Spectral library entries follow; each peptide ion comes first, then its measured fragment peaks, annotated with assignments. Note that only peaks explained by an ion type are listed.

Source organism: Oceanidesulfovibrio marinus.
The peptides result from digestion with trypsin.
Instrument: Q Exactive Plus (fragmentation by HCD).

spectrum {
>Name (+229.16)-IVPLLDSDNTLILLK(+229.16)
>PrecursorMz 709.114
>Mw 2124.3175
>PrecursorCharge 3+
169.133 : 259 "int(VP-CO)",
187.144 : 240 "int(TL-CO)",
188.103 : 230 "int(NT-CO)",
197.128 : 223 "int(VP)",
198.087 : 1262 "int(NT-H2O)",
199.180 : 1209 "int(LL-CO)",
203.066 : 527 "int(DS)",
215.139 : 363 "int(TL)",
216.098 : 1337 "int(NT)",
227.175 : 911 "int(LL)",
229.118 : 656 "int(LD)",
230.077 : 266 "int(DN)",
230.170 : 1692 "cleaved tag",
300.082 : 424 "int(DSD-H2O)",
313.113 : 631 "int(DNT-H2O)",
315.258 : 225 "a1",
317.108 : 446 "int(SDN)",
318.092 : 287 "int(DSD)",
331.124 : 350 "int(DNT)",
343.253 : 1078 "b1",
376.275 : 10000 "y1",
418.156 : 287 "int(SDNT)",
432.135 : 300 "int(DSDN)",
439.254 : 548 "int(PLLD)",
442.321 : 4880 "b2",
489.358 : 7734 "y2",
602.442 : 6494 "y3",
652.457 : 2363 "b4",
715.526 : 3667 "y4",
765.541 : 1644 "b5",
828.609 : 729 "y5",
880.568 : 1122 "b6",
967.600 : 420 "b7",
1082.627 : 756 "b8",
1196.669 : 273 "b9",
1279.707 : 410 "b10-H2O",
1297.716 : 220 "b10"
}
ID confidence: confident, 99%

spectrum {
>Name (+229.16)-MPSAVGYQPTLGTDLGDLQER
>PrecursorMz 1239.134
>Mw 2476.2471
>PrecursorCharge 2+
175.119 : 2357 "y1",
230.170 : 5455 "cleaved tag",
238.118 : 296 "int(PSA-H2O)",
256.129 : 521 "int(PSA)",
304.161 : 355 "y2",
333.215 : 3747 "a1",
355.197 : 443 "int(PSAV)",
361.210 : 10000 "b1",
415.193 : 206 "y3-NH3",
432.219 : 494 "y3",
458.263 : 288 "b2",
575.281 : 335 "int(PSAVGY)",
588.336 : 665 "a4",
616.331 : 2544 "b4",
660.330 : 243 "y5",
687.405 : 609 "a5",
715.400 : 3435 "b5",
717.347 : 515 "y6",
772.421 : 1026 "b6",
830.435 : 4650 "y7",
907.489 : 491 "a7",
935.484 : 1540 "b7",
945.461 : 400 "y8",
1035.549 : 476 "a8",
1046.510 : 243 "y9",
1059.028 : 1103 "y20²⁺",
1063.543 : 3428 "b8",
1103.531 : 1135 "y10",
1216.617 : 409 "y11",
1217.618 : 583 "y11 iso1",
1230.125 : 871 "prec-H2O²⁺",
1230.623 : 1537 "prec-NH3²⁺",
1261.644 : 293 "b10",
1374.726 : 441 "b11",
1396.704 : 194 "y13-H2O",
1397.693 : 218 "y13-NH3",
1414.716 : 3403 "y13",
1525.750 : 476 "y14-NH3",
1542.773 : 496 "y14",
1647.824 : 1026 "b14",
1705.837 : 348 "y15",
1762.858 : 1422 "y16",
1861.929 : 472 "y17",
1932.956 : 690 "b17",
2117.049 : 1598 "y20"
}
ID confidence: confident, 99%

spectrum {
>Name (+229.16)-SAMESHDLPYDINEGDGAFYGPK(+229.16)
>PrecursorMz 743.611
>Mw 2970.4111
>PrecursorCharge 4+
102.055 : 504 "Imm-E",
110.071 : 408 "Imm-H",
120.081 : 7922 "Imm-F",
136.075 : 6009 "Imm-Y",
173.055 : 453 "int(GD)",
226.082 : 314 "int(NE-H2O)",
228.134 : 308 "int(IN)",
230.077 : 313 "int(GDG)",
230.170 : 1860 "cleaved tag",
237.168 : 3249 "y2²⁺",
244.092 : 1077 "int(NE)",
265.678 : 310 "y3²⁺",
283.143 : 1467 "int(FY-CO)",
301.113 : 315 "int(NEG)",
311.139 : 537 "int(FY)",
347.210 : 471 "y4²⁺",
376.149 : 1103 "int(PYD)",
376.275 : 3299 "y1",
416.139 : 442 "int(NEGD)",
473.328 : 6672 "y2",
489.234 : 480 "int(DLPY)",
494.223 : 2110 "b7²⁺",
530.349 : 10000 "y3",
550.765 : 2775 "b8²⁺",
599.291 : 562 "b9²⁺",
603.276 : 357 "int(PYDIN)",
648.320 : 641 "b4",
680.822 : 1061 "b10²⁺",
693.412 : 4578 "y4",
735.347 : 330 "b5",
738.333 : 5034 "b11²⁺",
794.879 : 2168 "b12²⁺",
840.481 : 1470 "y5",
851.899 : 1486 "b13²⁺",
916.420 : 842 "b14²⁺",
987.439 : 1281 "b7",
1002.443 : 495 "b16²⁺",
1030.956 : 1539 "b17²⁺",
1066.475 : 1165 "b18²⁺",
1100.523 : 2277 "b8"
}
ID confidence: confident, 99%